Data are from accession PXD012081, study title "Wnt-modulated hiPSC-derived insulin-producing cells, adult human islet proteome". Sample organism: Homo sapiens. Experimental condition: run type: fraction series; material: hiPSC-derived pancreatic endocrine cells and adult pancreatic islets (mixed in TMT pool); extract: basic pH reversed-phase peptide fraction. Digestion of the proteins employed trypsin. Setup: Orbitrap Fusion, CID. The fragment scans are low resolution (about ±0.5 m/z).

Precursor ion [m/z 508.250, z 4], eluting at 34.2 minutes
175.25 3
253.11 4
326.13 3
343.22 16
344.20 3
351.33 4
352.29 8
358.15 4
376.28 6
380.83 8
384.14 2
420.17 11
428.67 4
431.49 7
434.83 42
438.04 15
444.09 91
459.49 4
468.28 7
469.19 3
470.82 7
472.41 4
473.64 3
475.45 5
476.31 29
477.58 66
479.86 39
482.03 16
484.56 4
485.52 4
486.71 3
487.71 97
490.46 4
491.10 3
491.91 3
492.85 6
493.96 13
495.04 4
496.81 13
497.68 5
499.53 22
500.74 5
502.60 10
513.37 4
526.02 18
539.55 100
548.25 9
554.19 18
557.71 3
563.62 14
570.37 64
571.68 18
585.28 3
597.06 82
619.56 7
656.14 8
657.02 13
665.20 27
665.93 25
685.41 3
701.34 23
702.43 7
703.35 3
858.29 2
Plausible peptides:
- [+229.1629]-RGGTMETDDHMGGIPAR (high, 99%)
Calculated mass: 2028.9672 Da; Share of listed intensity explained: 58%; Observed mass: 2028.971 Da; Stretches of unproven order: R1-E6, T7-D8, G13-I14, P15-A16
Peak identities: y1 175.25, y3 343.22, y8^2 420.17, b10^3 444.09, a3 472.41, y9^2 or y13^3 477.58, b11^3 487.71, y5 513.37, b8^2 539.55, b14^3 563.62, y6 570.37, y11^2 585.28, b9^2 597.06, b10^2 665.20, y7 701.34, y7 iso1 702.43